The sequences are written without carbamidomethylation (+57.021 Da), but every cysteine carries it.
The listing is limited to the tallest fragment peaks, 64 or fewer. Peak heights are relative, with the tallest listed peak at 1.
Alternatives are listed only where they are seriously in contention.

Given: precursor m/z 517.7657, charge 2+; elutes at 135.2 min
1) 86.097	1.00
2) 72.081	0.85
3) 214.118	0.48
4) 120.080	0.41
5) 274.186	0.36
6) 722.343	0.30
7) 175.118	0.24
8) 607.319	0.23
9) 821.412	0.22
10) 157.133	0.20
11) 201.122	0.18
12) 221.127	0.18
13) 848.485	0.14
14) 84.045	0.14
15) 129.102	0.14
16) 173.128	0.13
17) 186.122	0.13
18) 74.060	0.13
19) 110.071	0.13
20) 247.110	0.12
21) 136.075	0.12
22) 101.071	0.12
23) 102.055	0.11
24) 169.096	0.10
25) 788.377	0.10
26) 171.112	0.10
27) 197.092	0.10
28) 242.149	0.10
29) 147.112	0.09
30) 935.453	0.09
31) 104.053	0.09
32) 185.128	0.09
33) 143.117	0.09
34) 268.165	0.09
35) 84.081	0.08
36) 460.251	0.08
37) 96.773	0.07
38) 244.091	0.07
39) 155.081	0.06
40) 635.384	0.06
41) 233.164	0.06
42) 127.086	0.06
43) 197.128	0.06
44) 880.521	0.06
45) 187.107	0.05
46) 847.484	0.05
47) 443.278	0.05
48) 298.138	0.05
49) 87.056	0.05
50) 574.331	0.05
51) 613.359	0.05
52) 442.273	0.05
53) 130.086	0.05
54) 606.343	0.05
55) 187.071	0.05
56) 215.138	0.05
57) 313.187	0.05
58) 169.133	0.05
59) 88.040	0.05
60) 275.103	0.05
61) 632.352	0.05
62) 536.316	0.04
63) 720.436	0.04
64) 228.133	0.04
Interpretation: VNVDFADVR (99%)
PTMs: none | Theoretical neutral mass: 1033.5193 Da | Precursor error: -2.3 ppm | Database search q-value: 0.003 | Specificity: one end was not made by the enzyme
Assignments:
1) 86.097	1.00 [unknown]
2) 72.081	0.85 [immonium V]
3) 214.118	0.48 [b2]
4) 120.080	0.41 [immonium F]
5) 274.186	0.36 [y2]
6) 722.343	0.30 [y6]
7) 175.118	0.24 [y1]
8) 607.319	0.23 [y5]
9) 821.412	0.22 [y7]
10) 157.133	0.20 [unknown]
11) 201.122	0.18 [unknown]
12) 221.127	0.18 [unknown]
13) 848.485	0.14 [unknown]
14) 84.045	0.14 [unknown]
15) 129.102	0.14 [unknown]
16) 173.128	0.13 [unknown]
17) 186.122	0.13 [a2]
18) 74.060	0.13 [unknown]
19) 110.071	0.13 [unknown]
20) 247.110	0.12 [unknown]
21) 136.075	0.12 [unknown]
22) 101.071	0.12 [unknown]
23) 102.055	0.11 [unknown]
24) 169.096	0.10 [unknown]
25) 788.377	0.10 [unknown]
26) 171.112	0.10 [unknown]
27) 197.092	0.10 [b2-NH3]
28) 242.149	0.10 [unknown]
29) 147.112	0.09 [unknown]
30) 935.453	0.09 [y8]
31) 104.053	0.09 [unknown]
32) 185.128	0.09 [unknown]
33) 143.117	0.09 [unknown]
34) 268.165	0.09 [unknown]
35) 84.081	0.08 [unknown]
36) 460.251	0.08 [y4]
37) 96.773	0.07 [unknown]
38) 244.091	0.07 [unknown]
39) 155.081	0.06 [unknown]
40) 635.384	0.06 [unknown]
41) 233.164	0.06 [unknown]
42) 127.086	0.06 [unknown]
43) 197.128	0.06 [unknown]
44) 880.521	0.06 [unknown]
45) 187.107	0.05 [unknown]
46) 847.484	0.05 [unknown]
47) 443.278	0.05 [unknown]
48) 298.138	0.05 [unknown]
49) 87.056	0.05 [immonium N]
50) 574.331	0.05 [unknown]
51) 613.359	0.05 [unknown]
52) 442.273	0.05 [unknown]
53) 130.086	0.05 [unknown]
54) 606.343	0.05 [unknown]
55) 187.071	0.05 [int AD]
56) 215.138	0.05 [unknown]
57) 313.187	0.05 [b3]
58) 169.133	0.05 [unknown]
59) 88.040	0.05 [immonium D]
60) 275.103	0.05 [unknown]
61) 632.352	0.05 [unknown]
62) 536.316	0.04 [unknown]
63) 720.436	0.04 [unknown]
64) 228.133	0.04 [unknown]

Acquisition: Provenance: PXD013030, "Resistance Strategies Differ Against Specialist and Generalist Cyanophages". Sample conditions: organism: Synechococcus; treatment: cyanophage infection. Enzymatic digestion was performed using trypsin. Tandem mass spectra were obtained on Q Exactive by means of HCD fragmentation.